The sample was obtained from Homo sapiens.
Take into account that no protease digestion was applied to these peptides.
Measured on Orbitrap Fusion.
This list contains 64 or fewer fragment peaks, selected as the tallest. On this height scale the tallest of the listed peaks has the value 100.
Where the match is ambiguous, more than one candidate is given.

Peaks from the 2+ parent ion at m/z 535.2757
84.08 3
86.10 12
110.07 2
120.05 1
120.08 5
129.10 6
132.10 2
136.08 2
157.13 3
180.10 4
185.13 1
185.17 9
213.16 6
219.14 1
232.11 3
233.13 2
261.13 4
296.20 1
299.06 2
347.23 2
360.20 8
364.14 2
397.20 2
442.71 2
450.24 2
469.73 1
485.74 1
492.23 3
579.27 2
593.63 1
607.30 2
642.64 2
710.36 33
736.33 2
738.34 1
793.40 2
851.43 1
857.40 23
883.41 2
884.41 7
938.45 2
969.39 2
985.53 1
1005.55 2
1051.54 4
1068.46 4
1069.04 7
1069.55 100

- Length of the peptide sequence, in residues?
  It contains 9 residues.

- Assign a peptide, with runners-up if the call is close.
  VLM[Oxidation]PYCKSL (99%)

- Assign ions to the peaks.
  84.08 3 immonium K-NH3
86.10 12 immonium L/I
110.07 2 ?
120.05 1 ?
120.08 5 ?
129.10 6 ?
132.10 2 y1
136.08 2 immonium Y
157.13 3 ?
180.10 4 ?
185.13 1 ?
185.17 9 a2
213.16 6 b2
219.14 1 y2
232.11 3 ?
233.13 2 ?
261.13 4 ?
296.20 1 b3-CH4SO
299.06 2 ?
347.23 2 y3
360.20 8 b3
364.14 2 int. PYC
397.20 2 ?
442.71 2 ?
450.24 2 y4
469.73 1 b8++
485.74 1 y8++
492.23 3 int. PYCK
579.27 2 int. PYCKS
593.63 1 ?
607.30 2 ?
642.64 2 ?
710.36 33 y6
736.33 2 ?
738.34 1 ?
793.40 2 y7-CH4SO
851.43 1 b7
857.40 23 y7
883.41 2 ?
884.41 7 ?
938.45 2 b8
969.39 2 ?
985.53 1 ?
1005.55 2 ?
1051.54 4 ?
1068.46 4 ?
1069.04 7 ?
1069.55 100 precursor

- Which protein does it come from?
  Laminin subunit beta-1 (LAMB1, P07942), residues 705 to 713.

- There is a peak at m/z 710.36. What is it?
  m/z 710.36: y6, the last 6 residues (PYCKSL), charge 1+.

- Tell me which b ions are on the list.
  b2, b3, b7 and b8.